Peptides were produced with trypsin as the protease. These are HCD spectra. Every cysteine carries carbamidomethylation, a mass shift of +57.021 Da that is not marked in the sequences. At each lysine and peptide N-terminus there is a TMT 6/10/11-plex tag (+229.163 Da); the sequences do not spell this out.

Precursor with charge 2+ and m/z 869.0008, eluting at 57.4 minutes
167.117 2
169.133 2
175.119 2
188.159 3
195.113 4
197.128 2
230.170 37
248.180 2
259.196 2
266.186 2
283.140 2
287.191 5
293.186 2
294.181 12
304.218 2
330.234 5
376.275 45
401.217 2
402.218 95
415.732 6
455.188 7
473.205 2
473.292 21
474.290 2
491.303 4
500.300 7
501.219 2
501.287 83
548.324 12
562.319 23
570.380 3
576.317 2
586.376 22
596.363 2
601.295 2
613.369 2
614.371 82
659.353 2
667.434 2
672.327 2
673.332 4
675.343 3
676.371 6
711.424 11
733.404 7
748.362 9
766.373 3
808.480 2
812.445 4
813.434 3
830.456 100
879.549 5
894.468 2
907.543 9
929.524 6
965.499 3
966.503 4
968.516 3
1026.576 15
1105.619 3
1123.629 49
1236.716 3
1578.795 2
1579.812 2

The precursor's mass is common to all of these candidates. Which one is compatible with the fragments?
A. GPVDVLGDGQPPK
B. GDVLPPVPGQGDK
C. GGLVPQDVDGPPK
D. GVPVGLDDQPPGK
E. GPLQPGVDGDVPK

It is B, GDVLPPVPGQGDK.

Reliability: 0.99
Fragment assignments: 167.117 = int PP-CO; 169.133 = int PV-CO; 195.113 = int PP; 197.128 = int PV; 230.170 = tag ion; 259.196 = a1; 283.140 = int PGQ; 287.191 = b1; 294.181 = int PPV; 376.275 = y1; 402.218 = b2; 415.732 = y6++; 455.188 = int PGQGD; 473.292 = a3; 491.303 = y2; 501.287 = b3; 548.324 = y3; 562.319 = y9++; 576.317 = int PPVPGQ; 586.376 = a4; 596.363 = b4-H2O; 614.371 = b4; 659.353 = y4-NH3; 711.424 = b5; 733.404 = y5; 808.480 = b6; 812.445 = y6-H2O; 813.434 = y6-NH3; 830.456 = y6; 879.549 = a7; 907.543 = b7; 929.524 = y7; 1026.576 = y8; 1105.619 = y9-H2O; 1123.629 = y9; 1236.716 = y10